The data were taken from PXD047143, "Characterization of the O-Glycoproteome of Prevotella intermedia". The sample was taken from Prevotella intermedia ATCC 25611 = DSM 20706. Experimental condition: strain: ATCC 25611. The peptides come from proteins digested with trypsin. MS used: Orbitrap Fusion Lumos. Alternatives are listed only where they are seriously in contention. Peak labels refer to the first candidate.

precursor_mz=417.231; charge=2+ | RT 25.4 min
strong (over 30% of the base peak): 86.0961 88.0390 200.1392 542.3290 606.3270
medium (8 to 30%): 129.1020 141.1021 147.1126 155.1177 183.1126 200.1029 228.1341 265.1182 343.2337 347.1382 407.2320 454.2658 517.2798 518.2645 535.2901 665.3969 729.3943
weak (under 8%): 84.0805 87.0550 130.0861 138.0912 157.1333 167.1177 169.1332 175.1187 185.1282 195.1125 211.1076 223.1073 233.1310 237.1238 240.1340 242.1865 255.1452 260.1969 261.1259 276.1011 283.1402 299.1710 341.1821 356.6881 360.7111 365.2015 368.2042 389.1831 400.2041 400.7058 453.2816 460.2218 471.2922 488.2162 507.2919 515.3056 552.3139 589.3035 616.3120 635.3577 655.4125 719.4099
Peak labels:
y1	147.11
y2	260.20
y3	407.23
y4	535.29
y5	606.33
y6	719.41
b2	228.13
b3	299.17
y1-H2O	129.10
y1-NH3	130.09
y2-H2O	242.19
y3-CH4SO	343.23
y4-CH4SO	471.29
y4-H2O	517.28
y4-NH3	518.26
y5-CH4SO	542.33
y5-NH3	589.30
y6-CH4SO	655.41
b2-NH3	211.11
a1	87.06
a2	200.14
int LA-CO	157.13
int LA	185.13
int AQ	200.10
int M[Oxidation]L-CO	233.13
int M[Oxidation]L	261.13
int QM[Oxidation]	276.10
int AQM[Oxidation]	347.14
int QM[Oxidation]L	389.18
int LAQM[Oxidation]	460.22
K-NH3 immonium	84.08
L/I immonium	86.10
Best candidate: NLAQM[Oxidation]LK, secure
Modified residues: oxidation on M5
Molecular formula: C35H64N10O11S
Share of listed intensity explained: 67%
Backbone bonds with an ion: 6 of 6
Source protein: Pyridoxal 5'-phosphate synthase subunit PdxS (pdxS, A0A0S3UJQ7)
Protein positions: 11-17
Protein's organism: Prevotella intermedia
Observed mass: 832.447 Da